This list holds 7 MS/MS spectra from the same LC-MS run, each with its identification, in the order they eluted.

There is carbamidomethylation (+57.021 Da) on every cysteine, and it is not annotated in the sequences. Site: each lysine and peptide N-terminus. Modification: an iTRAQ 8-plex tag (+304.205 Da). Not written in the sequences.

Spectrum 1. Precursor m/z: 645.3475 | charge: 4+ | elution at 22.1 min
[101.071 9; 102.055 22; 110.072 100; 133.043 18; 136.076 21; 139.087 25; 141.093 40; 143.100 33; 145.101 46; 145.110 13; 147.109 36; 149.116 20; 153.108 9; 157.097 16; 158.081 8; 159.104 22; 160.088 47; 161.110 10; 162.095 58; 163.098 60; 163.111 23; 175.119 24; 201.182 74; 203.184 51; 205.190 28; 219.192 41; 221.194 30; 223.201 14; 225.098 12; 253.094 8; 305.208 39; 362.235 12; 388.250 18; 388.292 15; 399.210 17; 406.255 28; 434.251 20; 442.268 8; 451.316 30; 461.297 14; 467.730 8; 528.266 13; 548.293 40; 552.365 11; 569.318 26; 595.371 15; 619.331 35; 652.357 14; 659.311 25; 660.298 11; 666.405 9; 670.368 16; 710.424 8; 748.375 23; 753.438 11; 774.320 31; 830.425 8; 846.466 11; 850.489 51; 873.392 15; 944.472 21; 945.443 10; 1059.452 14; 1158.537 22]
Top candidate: TYTCNVDHKPSNTK via the M+1 peak 85% / TYTCN[Deamidated]VDHKPSNTK 15%
The 1 Da shift has two readings: isotope or deamidation.
Formula: C90[13C]21H181N30[15N]3O34S
Monoisotopic mass: 2576.3785 Da
Intensity explained: 23%
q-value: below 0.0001
Marked peaks for the leading candidate: 110.072 imm H | 133.043 imm C(cam) | 136.076 imm Y | 406.255 b1 | 451.316 y1 | 552.365 y2 | 569.318 b2 | 652.357 b3-H2O | 666.405 y3 | 670.368 b3 | 710.424 y7^2+ | 753.438 y4 | 850.489 y5 | 1158.537 b7

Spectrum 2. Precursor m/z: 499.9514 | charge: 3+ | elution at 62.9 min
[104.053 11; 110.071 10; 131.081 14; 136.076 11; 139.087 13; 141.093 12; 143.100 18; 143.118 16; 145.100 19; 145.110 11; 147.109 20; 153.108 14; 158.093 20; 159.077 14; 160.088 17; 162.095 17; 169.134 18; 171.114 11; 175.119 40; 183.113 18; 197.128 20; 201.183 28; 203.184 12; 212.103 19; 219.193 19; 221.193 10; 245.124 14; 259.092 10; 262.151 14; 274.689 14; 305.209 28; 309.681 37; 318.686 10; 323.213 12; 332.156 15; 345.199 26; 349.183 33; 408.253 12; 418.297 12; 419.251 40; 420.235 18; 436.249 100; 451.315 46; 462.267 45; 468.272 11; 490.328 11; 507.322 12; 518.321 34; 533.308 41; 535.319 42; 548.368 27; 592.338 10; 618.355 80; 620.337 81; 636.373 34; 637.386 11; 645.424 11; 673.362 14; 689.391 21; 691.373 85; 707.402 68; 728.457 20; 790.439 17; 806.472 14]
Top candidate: MVTAVASALSSR via the M+1 peak 99%
Formula: C56[13C]7H113N18[15N]O20S
Monoisotopic mass: 1495.8335 Da
Intensity explained: 55%
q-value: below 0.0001
Protein match: Hemoglobin subunit gamma-1 (HBG1, P69891)
Residues: 134-145
Species: Homo sapiens
Marked peaks: 104.053 imm M | 131.081 internal AS-CO | 143.118 internal AV-CO | 158.093 y1-NH3 | 159.077 internal AS | 171.114 internal AV | 175.119 y1 | 245.124 y2-NH3 | 262.151 y2 | 332.156 y3-NH3 | 349.183 y3 | 408.253 a1 | 436.249 b1 | 462.267 y4 | 507.322 a2 | 533.308 y5 | 535.319 b2 | 618.355 b3-H2O | 620.337 y6 | 636.373 b3 | 673.362 y7-H2O | 689.391 b4-H2O | 691.373 y7 | 707.402 b4 | 790.439 y8 | 806.472 b5

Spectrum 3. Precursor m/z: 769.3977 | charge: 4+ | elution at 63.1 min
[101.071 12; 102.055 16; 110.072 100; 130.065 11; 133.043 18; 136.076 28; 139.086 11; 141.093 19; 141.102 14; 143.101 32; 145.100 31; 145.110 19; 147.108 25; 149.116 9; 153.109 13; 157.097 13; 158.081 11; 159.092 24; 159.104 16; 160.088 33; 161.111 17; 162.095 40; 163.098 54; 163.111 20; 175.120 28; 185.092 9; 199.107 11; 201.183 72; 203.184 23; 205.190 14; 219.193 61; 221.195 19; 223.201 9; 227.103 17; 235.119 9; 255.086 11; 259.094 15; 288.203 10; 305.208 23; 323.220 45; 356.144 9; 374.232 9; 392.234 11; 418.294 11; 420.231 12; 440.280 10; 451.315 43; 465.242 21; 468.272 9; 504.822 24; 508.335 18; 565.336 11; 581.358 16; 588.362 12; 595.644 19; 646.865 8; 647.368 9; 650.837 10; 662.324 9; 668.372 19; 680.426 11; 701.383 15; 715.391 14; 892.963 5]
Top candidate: YLVALGHAYHPEEFVCSQCGK via the M+1 peak 90%
Formula: C124[13C]14H209N35[15N]2O38S2
Monoisotopic mass: 3072.5411 Da
Intensity explained: 29%
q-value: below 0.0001
Protein match: PDZ and LIM domain protein 7 (PDLIM7, Q9NR12)
Residues: 293-313
Species: Homo sapiens
Marked peaks: 101.071 imm Q | 102.055 imm E | 110.072 imm H | 133.043 imm C(cam) | 136.076 imm Y | 356.144 internal PEE | 440.280 a1 | 451.315 y1 | 468.272 b1 | 508.335 y2 | 565.336 b8^2+ | 581.358 b2 | 595.644 b13^3+ | 646.865 b9^2+ | 647.368 b9^2+ isotope | 668.372 y3 | 680.426 b3 | 715.391 b10^2+ | 892.963 b13^2+

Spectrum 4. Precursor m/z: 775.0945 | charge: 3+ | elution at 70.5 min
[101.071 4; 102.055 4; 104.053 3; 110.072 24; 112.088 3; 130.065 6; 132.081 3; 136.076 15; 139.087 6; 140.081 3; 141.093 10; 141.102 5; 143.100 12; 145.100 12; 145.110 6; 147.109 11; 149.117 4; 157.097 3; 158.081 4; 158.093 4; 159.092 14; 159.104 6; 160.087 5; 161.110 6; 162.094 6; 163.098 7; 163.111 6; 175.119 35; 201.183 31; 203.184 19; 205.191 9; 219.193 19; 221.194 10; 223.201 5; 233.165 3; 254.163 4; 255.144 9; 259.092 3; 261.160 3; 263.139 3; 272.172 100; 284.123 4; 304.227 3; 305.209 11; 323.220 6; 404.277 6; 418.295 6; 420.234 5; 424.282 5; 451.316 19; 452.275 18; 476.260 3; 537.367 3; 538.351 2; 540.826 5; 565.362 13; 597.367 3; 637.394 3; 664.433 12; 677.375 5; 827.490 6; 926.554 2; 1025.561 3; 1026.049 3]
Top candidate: FLVYVANFDEKDPR via the M+2 peak 90% / FLVYVAN[Deamidated]FDEKDPR via the M+1 peak 5%
The 1 Da shift has two readings: isotope or deamidation.
Formula: C94[13C]14H165N25[15N]2O29
Monoisotopic mass: 2320.2677 Da
Intensity explained: 40%
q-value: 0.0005
Protein match: Rab GDP dissociation inhibitor beta (GDI2, P50395)
Residues: 143-156
Species: Homo sapiens
Marked peaks for the leading candidate: 102.055 imm E | 112.088 imm R-NH3 | 136.076 imm Y | 158.093 y1-NH3 | 175.119 y1 | 255.144 y2-NH3 | 272.172 y2 | 424.282 a1 | 452.275 b1 | 537.367 a2 | 565.362 b2 | 664.433 b3 | 677.375 internal DEK | 827.490 b4 | 926.554 b5 | 1025.561 b12^2+

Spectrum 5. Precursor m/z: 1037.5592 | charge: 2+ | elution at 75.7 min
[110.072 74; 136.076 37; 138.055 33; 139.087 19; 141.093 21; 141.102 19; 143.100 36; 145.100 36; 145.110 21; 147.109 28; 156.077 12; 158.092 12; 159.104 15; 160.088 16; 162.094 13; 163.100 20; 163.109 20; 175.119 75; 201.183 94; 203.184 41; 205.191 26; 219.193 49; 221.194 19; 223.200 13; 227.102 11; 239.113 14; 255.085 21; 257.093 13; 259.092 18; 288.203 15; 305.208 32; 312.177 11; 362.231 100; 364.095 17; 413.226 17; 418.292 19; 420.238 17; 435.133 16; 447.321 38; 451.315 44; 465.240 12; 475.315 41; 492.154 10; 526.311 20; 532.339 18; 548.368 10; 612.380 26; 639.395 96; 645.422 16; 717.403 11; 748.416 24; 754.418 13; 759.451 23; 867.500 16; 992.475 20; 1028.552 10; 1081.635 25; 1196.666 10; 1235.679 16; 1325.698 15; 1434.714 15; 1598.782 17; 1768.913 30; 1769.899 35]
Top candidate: GLGTDEDTIIDIITHR via the M+1 peak 99%
Formula: C82[13C]7H149N24[15N]O31
Monoisotopic mass: 2072.1057 Da
Intensity explained: 40%
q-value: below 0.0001
Protein match: Annexin A6 (ANXA6, P08133)
Residues: 378-393
Species: Homo sapiens
Marked peaks: 110.072 imm H | 158.092 y1-NH3 | 175.119 y1 | 312.177 y2 | 362.231 b1 | 413.226 y3 | 447.321 a2 | 475.315 b2 | 526.311 y4 | 532.339 b3 | 639.395 y5 | 748.416 b5 | 754.418 y6 | 867.500 y7 | 992.475 b7 | 1028.552 precursor-NH3^2+ | 1081.635 y9 | 1196.666 y10 | 1325.698 y11 | 1434.714 b11 | 1598.782 y14

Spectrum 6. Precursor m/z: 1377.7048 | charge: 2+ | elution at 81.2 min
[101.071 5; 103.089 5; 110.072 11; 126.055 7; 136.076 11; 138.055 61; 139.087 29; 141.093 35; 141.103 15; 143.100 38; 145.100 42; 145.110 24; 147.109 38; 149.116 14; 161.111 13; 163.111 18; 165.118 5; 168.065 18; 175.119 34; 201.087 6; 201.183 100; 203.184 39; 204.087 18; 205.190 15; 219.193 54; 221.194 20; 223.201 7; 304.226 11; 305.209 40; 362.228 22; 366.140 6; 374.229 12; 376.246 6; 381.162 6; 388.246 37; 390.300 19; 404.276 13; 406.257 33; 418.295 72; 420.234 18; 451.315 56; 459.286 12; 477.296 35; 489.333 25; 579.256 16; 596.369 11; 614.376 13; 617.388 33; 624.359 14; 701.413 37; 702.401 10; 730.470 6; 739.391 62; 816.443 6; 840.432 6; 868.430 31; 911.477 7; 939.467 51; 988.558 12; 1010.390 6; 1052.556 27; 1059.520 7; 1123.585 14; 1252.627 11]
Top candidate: TAFDEAIAELDTLNEDSYK via the M+1 peak 99%
Formula: C107[13C]14H189N27[15N]2O43
Monoisotopic mass: 2752.3904 Da
Intensity explained: 33%
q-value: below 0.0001
Protein match: 14-3-3 protein theta (YWHAQ, P27348)
Residues: 194-212
Species: Homo sapiens
Marked peaks: 136.076 imm Y | 305.209 intact tag | 406.257 b1 | 451.315 y1 | 459.286 b2-H2O | 477.296 b2 | 596.369 a3 | 614.376 y2 | 624.359 b3 | 701.413 y3 | 739.391 b4 | 816.443 y4 | 840.432 a5 | 868.430 b5 | 911.477 a6 | 939.467 b6 | 1052.556 b7 | 1059.520 y6 | 1123.585 b8 | 1252.627 b9

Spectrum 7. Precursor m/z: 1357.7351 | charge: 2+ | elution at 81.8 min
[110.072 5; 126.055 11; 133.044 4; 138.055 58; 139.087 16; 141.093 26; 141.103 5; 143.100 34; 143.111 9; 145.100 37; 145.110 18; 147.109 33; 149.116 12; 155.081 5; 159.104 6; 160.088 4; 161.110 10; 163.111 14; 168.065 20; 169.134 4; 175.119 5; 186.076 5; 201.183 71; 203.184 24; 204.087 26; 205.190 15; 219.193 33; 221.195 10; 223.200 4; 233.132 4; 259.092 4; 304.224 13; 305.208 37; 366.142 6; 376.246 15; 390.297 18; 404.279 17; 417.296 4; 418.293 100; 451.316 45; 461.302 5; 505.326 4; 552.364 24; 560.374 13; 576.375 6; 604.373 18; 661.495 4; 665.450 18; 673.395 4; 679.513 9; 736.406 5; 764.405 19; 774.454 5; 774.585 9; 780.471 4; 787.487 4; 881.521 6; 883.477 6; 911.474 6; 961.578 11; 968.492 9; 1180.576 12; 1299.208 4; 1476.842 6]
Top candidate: IWCFGPDGTGPNILTDITK via the M+1 peak 99%
Formula: C109[13C]14H193N29[15N]2O35S
Monoisotopic mass: 2712.4406 Da
Intensity explained: 31%
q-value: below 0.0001
Protein match: Elongation factor 2 (EEF2, P13639)
Residues: 649-667
Species: Homo sapiens
Marked peaks: 133.044 imm C(cam) | 390.297 a1 | 418.293 b1 | 451.316 y1 | 552.364 y2 | 576.375 a2 | 604.373 b2 | 665.450 y3 | 736.406 a3 | 764.405 b3 | 780.471 y4 | 881.521 y5 | 883.477 a4 | 911.474 b4 | 968.492 b5 | 1180.576 b7 | 1476.842 y11

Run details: Sample source (organism): Homo sapiens. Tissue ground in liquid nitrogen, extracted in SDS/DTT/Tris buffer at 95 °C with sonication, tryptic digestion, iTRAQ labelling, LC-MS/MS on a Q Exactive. Sample conditions: material: uterosacral ligament connective tissue. Digestion: trypsin. The instrument in this experiment was Q Exactive.